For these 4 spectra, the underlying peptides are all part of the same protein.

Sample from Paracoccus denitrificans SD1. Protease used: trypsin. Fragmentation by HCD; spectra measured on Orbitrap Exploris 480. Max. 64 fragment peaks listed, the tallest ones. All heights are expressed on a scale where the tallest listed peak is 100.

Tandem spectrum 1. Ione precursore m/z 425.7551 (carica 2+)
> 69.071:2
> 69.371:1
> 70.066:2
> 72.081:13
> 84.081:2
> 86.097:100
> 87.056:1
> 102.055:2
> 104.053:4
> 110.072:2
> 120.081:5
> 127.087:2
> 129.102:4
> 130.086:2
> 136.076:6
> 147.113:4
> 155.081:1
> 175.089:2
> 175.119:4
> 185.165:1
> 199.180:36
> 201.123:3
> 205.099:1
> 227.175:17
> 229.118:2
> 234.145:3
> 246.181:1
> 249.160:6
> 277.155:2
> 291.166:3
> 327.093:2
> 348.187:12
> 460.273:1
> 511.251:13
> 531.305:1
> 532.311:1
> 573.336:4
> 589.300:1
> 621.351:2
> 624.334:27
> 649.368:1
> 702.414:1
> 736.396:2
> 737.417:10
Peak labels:
m/z 86.097: Imm-L/I
m/z 199.180: a2+
m/z 624.334: y6+
m/z 227.175: b2+
m/z 511.251: y5+
m/z 348.187: y4+
m/z 737.417: y7+
m/z 136.076: Imm-Y
m/z 249.160: internal LY-CO
m/z 129.102: y1-H2O+
m/z 147.113: y1+
m/z 234.145: y2+
m/z 291.166: y3+
m/z 84.081: Imm-K-NH3
m/z 277.155: internal LY
m/z 130.086: y1-NH3+
Possible sequences:
1. ILLYGGSK (0.99)

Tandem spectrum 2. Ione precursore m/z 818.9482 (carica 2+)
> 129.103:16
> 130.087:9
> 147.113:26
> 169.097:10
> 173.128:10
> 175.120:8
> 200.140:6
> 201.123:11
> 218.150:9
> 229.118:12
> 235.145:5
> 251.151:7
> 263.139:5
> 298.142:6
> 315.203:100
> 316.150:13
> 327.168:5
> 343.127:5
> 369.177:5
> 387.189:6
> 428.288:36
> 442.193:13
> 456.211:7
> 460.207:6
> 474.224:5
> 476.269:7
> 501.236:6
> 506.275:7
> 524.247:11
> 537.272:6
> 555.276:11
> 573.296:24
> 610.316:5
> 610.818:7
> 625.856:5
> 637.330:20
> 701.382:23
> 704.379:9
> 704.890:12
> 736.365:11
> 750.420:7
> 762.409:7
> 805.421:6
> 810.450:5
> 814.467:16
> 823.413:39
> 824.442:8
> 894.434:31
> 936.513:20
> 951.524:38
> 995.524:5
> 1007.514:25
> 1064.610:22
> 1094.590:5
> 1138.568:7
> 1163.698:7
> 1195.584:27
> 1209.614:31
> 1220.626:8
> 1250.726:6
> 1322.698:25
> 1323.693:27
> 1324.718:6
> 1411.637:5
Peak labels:
m/z 315.203: y3+
m/z 951.524: y9+
m/z 428.288: y4+
m/z 1209.614: b12+
m/z 1323.693: b13+ isotope
m/z 147.113: y1+
m/z 1322.698: b13+
m/z 573.296: b6+
m/z 701.382: y7+
m/z 1064.610: y10+
m/z 936.513: b9+
m/z 814.467: y8+
m/z 129.103: y1-H2O+
m/z 316.150: b3+
m/z 704.890: y14++
m/z 229.118: b2+
m/z 201.123: a2+
m/z 555.276: b6-H2O+
m/z 169.097: internal PA
m/z 130.087: y1-NH3+
m/z 218.150: y2+
m/z 476.269: y9++
m/z 762.409: y15++
m/z 251.151: internal IH
m/z 456.211: b5-H2O+
m/z 1163.698: y11+
m/z 298.142: b3-H2O+
m/z 1250.726: y12+
m/z 200.140: y2-H2O+
m/z 387.189: b4+
m/z 805.421: b8-H2O+
m/z 810.450: precursor-NH3++
m/z 369.177: b4-H2O+
m/z 1094.590: b11+
m/z 625.856: y12++
m/z 474.224: b5+
Possible sequences:
1. IDSASVIHISADIPAK (0.99)

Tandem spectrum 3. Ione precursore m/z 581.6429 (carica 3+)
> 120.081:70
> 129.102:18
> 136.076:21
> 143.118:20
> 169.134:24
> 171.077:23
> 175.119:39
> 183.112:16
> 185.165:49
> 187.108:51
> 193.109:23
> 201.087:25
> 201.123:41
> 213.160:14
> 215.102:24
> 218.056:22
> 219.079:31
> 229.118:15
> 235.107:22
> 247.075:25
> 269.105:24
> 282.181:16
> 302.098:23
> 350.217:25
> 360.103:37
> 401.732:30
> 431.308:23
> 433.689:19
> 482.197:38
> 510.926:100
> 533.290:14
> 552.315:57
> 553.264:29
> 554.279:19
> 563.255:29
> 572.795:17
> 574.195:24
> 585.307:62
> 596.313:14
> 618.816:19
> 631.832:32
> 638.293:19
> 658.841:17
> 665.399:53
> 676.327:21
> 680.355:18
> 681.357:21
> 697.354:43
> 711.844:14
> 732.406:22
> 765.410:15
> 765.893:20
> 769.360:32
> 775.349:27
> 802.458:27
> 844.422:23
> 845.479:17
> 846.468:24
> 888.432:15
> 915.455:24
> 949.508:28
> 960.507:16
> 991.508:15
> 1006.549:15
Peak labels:
m/z 510.926: y13+++
m/z 120.081: Imm-F
m/z 552.315: y4+
m/z 665.399: y5+
m/z 185.165: a2+
m/z 697.354: y12++
m/z 175.119: y1+
m/z 631.832: y11++
m/z 401.732: y6++
m/z 802.458: y6+
m/z 350.217: b3+
m/z 136.076: Imm-Y
m/z 765.893: y13++
m/z 1006.549: y8+
m/z 596.313: b11++
m/z 213.160: b2+
Possible sequences:
1. LVHMANAGFHLYTLR (0.99)

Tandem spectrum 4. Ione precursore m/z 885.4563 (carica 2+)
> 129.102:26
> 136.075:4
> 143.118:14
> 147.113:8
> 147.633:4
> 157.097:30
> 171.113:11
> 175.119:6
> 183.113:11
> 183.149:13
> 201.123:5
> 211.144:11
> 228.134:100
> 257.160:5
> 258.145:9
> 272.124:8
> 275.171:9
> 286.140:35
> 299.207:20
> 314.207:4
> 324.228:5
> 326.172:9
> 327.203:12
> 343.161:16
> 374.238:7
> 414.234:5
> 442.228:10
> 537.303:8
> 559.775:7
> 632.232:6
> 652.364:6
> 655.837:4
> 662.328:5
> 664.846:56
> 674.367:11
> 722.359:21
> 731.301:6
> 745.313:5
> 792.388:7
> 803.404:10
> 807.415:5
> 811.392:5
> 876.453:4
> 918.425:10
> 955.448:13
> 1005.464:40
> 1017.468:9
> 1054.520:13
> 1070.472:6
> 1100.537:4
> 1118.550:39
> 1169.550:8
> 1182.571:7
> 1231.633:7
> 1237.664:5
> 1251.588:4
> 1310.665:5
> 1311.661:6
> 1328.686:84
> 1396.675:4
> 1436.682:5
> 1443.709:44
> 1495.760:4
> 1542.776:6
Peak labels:
m/z 228.134: b3+
m/z 1328.686: y11+
m/z 664.846: y11++
m/z 1443.709: y12+
m/z 1005.464: y8+
m/z 1118.550: y9+
m/z 286.140: internal AVD
m/z 157.097: b2+
m/z 129.102: a2+
m/z 722.359: y12++
m/z 299.207: a4+
m/z 143.118: internal VA-CO
m/z 183.149: internal PI-CO
m/z 327.203: b4+
m/z 211.144: internal PI
m/z 171.113: internal VA
m/z 674.367: y5+
m/z 183.113: internal LS-H2O
m/z 803.404: y6+
m/z 442.228: b5+
m/z 918.425: y7+
m/z 258.145: y2-NH3+
m/z 326.172: internal DPI
m/z 275.171: y2+
m/z 147.113: y1+
m/z 537.303: y4+
m/z 1231.633: y10+
m/z 559.775: y9++
m/z 374.238: y3+
m/z 1311.661: y11-NH3+
m/z 652.364: b7+
m/z 1542.776: y13+
m/z 257.160: y2-H2O+
m/z 1310.665: y11-H2O+
m/z 414.234: a5+
m/z 807.415: y14++
m/z 201.123: internal LS
m/z 324.228: internal PIL
m/z 136.075: Imm-Y
m/z 876.453: precursor-H2O++
m/z 314.207: internal ILS
m/z 1396.675: b13+
m/z 655.837: y11-H2O++
m/z 1100.537: y9-H2O+
Possible sequences:
1. GVAVDPILSDEHYVQK (0.99)

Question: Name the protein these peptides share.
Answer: XcbB/CpsF family capsular polysaccharide biosynthesis protein (Pden_5029, A1BC45).

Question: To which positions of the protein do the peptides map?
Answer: IDSASVIHISADIPAK (37-52), LVHMANAGFHLYTLR (96-110), ILLYGGSK (239-246), GVAVDPILSDEHYVQK (262-277).

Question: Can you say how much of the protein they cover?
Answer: The peptides include 55 of the 380 residues of the protein (14%).